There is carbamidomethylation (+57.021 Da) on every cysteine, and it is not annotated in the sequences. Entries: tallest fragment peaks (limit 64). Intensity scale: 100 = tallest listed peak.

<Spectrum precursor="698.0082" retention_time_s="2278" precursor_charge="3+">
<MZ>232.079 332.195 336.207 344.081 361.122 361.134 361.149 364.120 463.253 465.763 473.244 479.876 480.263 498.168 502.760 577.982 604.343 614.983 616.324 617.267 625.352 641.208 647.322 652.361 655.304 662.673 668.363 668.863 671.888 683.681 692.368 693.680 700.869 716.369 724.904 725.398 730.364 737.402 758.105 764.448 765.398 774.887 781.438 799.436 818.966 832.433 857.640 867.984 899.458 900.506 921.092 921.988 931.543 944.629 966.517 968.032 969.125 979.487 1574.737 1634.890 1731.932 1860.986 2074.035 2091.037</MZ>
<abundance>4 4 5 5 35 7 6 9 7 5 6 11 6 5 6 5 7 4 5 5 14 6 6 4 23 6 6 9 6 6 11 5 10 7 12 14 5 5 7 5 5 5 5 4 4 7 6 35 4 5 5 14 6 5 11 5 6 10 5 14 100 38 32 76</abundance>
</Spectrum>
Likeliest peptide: CAEPWIEVKFENEKQGK (0.90)
Mods: only the fixed ones | Calculated monoisotopic mass: 2091.0095 Da | Error: -3.2 ppm | Intensity explained: 37% | Bond coverage: 9 of 16 | Protein's organism: Arabidopsis thaliana | Neutral mass: 2091.003 Da
Identified fragments: 232.079 [b2]; 332.195 [y3]; 361.122 [b3]; 577.982 [y14+++]; 668.363 [y11++]; 668.863 [y11++ isotope]; 724.904 [y12++]; 832.433 [y7]; 921.988 [y15-H2O++]; 966.517 [y16++]; 979.487 [y8]; 1634.890 [y13]; 1731.932 [y14]; 1860.986 [y15]

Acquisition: The biological material was derived from Arabidopsis thaliana. The sample: material: seedlings; time: 10 days; extract: anti-GFP immunoprecipitation. The proteins had been digested by trypsin. The measurements used timsTOF Pro as the mass spectrometer and CID for fragmentation.